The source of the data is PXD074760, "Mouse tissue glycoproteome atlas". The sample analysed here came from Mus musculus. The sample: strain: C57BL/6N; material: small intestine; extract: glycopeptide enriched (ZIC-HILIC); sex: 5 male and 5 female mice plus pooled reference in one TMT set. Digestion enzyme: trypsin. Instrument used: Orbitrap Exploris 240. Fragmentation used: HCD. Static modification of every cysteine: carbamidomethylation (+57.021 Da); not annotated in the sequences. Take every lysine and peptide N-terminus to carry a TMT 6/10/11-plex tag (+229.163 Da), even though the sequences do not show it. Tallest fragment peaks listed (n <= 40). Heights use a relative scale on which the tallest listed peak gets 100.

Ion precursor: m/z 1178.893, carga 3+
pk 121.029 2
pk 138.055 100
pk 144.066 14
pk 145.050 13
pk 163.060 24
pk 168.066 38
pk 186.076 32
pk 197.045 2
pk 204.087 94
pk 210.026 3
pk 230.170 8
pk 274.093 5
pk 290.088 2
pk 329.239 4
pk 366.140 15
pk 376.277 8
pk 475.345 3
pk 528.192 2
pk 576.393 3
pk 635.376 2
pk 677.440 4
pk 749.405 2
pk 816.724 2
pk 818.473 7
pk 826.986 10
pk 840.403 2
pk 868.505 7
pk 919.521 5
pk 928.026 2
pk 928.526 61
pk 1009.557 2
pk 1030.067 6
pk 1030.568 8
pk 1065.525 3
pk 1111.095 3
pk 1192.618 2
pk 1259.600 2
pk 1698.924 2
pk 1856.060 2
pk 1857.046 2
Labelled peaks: 230.170 = whole tag, 840.403 = b13(2+), 1259.600 = b23(2+)
Possible identities:
  RAMANCQAAQGQYVHTGSSGAAATQSLFTASY, 0.60
Precursor neutral mass: 3533.657 Da